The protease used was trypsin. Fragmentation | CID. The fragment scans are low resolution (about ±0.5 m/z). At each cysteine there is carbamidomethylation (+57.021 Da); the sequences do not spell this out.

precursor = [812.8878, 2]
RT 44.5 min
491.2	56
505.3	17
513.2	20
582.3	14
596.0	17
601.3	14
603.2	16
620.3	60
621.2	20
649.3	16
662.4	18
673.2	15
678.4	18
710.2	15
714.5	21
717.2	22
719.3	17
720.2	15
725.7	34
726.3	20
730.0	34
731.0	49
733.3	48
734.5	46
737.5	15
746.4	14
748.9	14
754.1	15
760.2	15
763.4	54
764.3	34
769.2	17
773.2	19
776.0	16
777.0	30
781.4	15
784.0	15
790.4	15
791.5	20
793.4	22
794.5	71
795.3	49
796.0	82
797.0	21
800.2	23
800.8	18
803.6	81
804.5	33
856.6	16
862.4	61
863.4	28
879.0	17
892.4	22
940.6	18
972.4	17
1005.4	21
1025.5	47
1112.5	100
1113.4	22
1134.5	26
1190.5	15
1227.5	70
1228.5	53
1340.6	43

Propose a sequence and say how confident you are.
VGQLDSYEIEGGETK
Conf.: 0.99

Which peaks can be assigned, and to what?
m/z 491.2: y(5)
m/z 620.3: y(6)
m/z 733.3: y(7)
m/z 862.4: y(8)
m/z 1025.5: y(9)
m/z 1112.5: y(10)
m/z 1227.5: y(11)
m/z 1340.6: y(12)
m/z 513.2: b(5)
m/z 892.4: b(8)
m/z 1005.4: b(9)
m/z 1134.5: b(10)
m/z 582.3: b(6)-H2O
m/z 746.4: b(7)-NH3
m/z 763.4: b(7) or y(14)++
m/z 803.6: p-H2O++
m/z 621.2: y(6) 13C
m/z 863.4: y(8) 13C
m/z 1113.4: y(10) 13C
m/z 1228.5: y(11) 13C